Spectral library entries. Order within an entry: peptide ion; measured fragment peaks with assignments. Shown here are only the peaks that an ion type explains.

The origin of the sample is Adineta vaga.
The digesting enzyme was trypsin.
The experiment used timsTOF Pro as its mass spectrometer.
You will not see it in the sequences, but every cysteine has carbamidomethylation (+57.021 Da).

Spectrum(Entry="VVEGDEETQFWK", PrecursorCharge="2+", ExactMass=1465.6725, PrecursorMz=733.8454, data=[
    (199.15, 49, "b2"),
    (229.12, 51, "internal VE"),
    (284.09, 76, "internal EGD-H2O"),
    (286.14, 49, "internal VEG"),
    (302.10, 70, "internal EGD"),
    (316.17, 37, "y2-NH3"),
    (328.19, 124, "b3"),
    (333.19, 285, "y2"),
    (385.21, 43, "b4"),
    (401.17, 42, "internal VEGD"),
    (431.14, 100, "internal EGDE"),
    (480.26, 362, "y3"),
    (500.23, 66, "b5"),
    (590.31, 44, "y4-H2O"),
    (591.29, 102, "y4-NH3"),
    (601.28, 47, "a6"),
    (608.32, 286, "y4"),
    (625.77, 55, "y10-H2O++"),
    (626.27, 66, "y10-NH3++"),
    (629.28, 72, "b6"),
    (634.78, 274, "y10++"),
    (675.30, 88, "y11-H2O++"),
    (684.31, 220, "y11++"),
    (709.37, 547, "y5"),
    (724.84, 70, "precursor-H2O++"),
    (725.34, 75, "precursor-NH3++"),
    (758.31, 71, "b7"),
    (821.40, 52, "y6-NH3"),
    (838.41, 363, "y6"),
    (949.44, 68, "y7-H2O"),
    (967.45, 307, "y7"),
    (987.43, 59, "b9"),
    (1082.48, 216, "y8"),
    (1122.49, 36, "y9-NH3"),
    (1134.49, 37, "b10"),
    (1139.50, 809, "y9"),
    (1250.53, 160, "y10-H2O"),
    (1251.53, 160, "y10-NH3"),
    (1268.54, 1000, "y10"),
    (1367.61, 79, "y11")
])
Estimated confidence: 99%

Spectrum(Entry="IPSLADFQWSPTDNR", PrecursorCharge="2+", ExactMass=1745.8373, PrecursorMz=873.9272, data=[
    (289.16, 147, "y2"),
    (298.18, 192, "b3"),
    (369.21, 158, "internal PSLA"),
    (393.25, 84, "b4-H2O"),
    (411.26, 161, "b4"),
    (482.30, 145, "b5"),
    (484.24, 291, "internal PSLAD"),
    (597.32, 320, "b6"),
    (602.29, 948, "y5"),
    (689.32, 999, "y6"),
    (716.40, 122, "a7"),
    (744.39, 229, "b7"),
    (817.38, 789, "y14++"),
    (817.89, 1000, "y14++ M+1"),
    (864.91, 110, "precursor-H2O++"),
    (865.42, 235, "precursor-NH3++"),
    (1003.46, 316, "y8"),
    (1058.54, 183, "b9"),
    (1145.57, 92, "b10"),
    (1150.52, 290, "y9"),
    (1265.55, 304, "y10"),
    (1336.59, 177, "y11"),
    (1337.60, 177, "y11 M+1")
])
Estimated confidence: 99%

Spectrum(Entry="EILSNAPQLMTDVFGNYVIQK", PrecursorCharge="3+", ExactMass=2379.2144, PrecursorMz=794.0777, data=[
    (215.14, 62, "a2"),
    (243.14, 148, "b2"),
    (338.21, 74, "b3-H2O"),
    (356.22, 84, "b3"),
    (386.20, 60, "internal LSNA"),
    (388.26, 180, "y3"),
    (410.24, 62, "internal APQL"),
    (419.19, 50, "internal DVFG"),
    (461.21, 109, "internal LMTD"),
    (487.32, 91, "y4"),
    (539.28, 197, "b5-H2O"),
    (540.27, 71, "b5-NH3"),
    (557.30, 79, "b5"),
    (571.29, 63, "internal PQLMT"),
    (610.32, 144, "b6-H2O"),
    (628.33, 404, "b6"),
    (642.33, 53, "y11++"),
    (686.32, 271, "internal PQLMTD"),
    (707.37, 97, "b7-H2O"),
    (764.42, 127, "y6"),
    (821.45, 1000, "y7"),
    (853.44, 395, "b8"),
    (876.95, 188, "y15++"),
    (903.97, 63, "y16-NH3++"),
    (948.52, 56, "b9-H2O"),
    (951.49, 154, "y8-NH3"),
    (966.53, 344, "b9"),
    (968.52, 843, "y8"),
    (1067.60, 112, "y9"),
    (1097.57, 51, "b10"),
    (1182.61, 184, "y10"),
    (1283.67, 112, "y11")
])
Estimated confidence: 99%